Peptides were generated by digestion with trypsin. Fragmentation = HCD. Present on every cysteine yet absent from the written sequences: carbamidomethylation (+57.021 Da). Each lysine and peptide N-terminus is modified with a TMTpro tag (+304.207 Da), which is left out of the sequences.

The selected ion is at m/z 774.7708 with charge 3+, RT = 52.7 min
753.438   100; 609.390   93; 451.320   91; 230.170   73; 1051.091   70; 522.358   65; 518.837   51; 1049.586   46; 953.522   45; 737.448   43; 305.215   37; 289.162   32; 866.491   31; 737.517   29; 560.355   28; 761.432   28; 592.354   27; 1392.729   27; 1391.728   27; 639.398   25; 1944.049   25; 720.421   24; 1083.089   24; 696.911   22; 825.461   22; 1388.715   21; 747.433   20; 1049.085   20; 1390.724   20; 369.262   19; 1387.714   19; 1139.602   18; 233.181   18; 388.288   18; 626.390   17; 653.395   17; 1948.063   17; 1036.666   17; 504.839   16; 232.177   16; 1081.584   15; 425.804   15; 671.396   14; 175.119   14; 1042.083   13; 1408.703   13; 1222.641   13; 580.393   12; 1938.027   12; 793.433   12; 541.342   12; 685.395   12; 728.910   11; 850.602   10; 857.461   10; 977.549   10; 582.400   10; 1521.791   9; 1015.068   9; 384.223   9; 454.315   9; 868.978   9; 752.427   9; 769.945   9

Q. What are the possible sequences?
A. KLGEM(ox)WSEQSAK
Certainty: 0.99

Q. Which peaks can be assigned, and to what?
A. {"305.215": "whole tag", "369.262": "b1^2+", "425.804": "b2^2+", "451.320": "y1", "454.315": "b3^2+", "518.837": "b4^2+", "522.358": "y2", "592.354": "b5^2+", "609.390": "y3", "685.395": "b6^2+", "720.421": "y4-NH3", "728.910": "b7^2+", "737.448": "y4", "737.517": "b1", "753.438": "prec-CH4SO^3+", "793.433": "b8^2+", "850.602": "b2", "857.461": "b9^2+", "866.491": "y5", "953.522": "y6", "1036.666": "b4", "1139.602": "y7", "1222.641": "y8-CH4SO", "1408.703": "y10-CH4SO", "1521.791": "y11-CH4SO"}

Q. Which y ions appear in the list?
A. y1, y2, y3, y4, y5, y6 and y7.